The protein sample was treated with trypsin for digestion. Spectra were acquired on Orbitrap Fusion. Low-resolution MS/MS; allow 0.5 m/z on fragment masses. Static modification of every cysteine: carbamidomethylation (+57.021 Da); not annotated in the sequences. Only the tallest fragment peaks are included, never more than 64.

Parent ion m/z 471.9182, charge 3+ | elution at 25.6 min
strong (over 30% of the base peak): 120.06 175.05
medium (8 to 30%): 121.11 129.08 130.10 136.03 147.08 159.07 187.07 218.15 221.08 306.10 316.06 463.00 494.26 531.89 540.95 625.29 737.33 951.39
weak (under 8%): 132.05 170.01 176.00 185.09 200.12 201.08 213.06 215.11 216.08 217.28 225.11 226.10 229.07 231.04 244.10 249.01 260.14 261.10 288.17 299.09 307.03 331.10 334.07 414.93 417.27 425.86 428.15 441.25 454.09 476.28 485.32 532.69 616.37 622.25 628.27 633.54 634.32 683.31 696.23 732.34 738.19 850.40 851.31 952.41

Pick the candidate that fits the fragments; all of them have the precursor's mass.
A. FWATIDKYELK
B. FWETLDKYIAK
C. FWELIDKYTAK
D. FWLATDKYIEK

The answer is B.

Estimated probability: 0.98
Assigned peaks: 120.06: Imm-F | 129.08: y1-H2O | 147.08: y1 | 159.07: Imm-W | 306.10: a2 | 463.00: b3 | 531.89: y9-H2O 2+ | 218.15: y2 | 494.26: y4 | 737.33: y6 | 951.39: y8 | 540.95: y9 2+ | 316.06: b2-H2O | 136.03: Imm-Y | 850.40: y7 | 334.07: b2 | 622.25: y5 | 331.10: y3 | 952.41: y8 iso1 | 738.19: y6 iso1 | 425.86: y7 2+ | 851.31: y7 iso1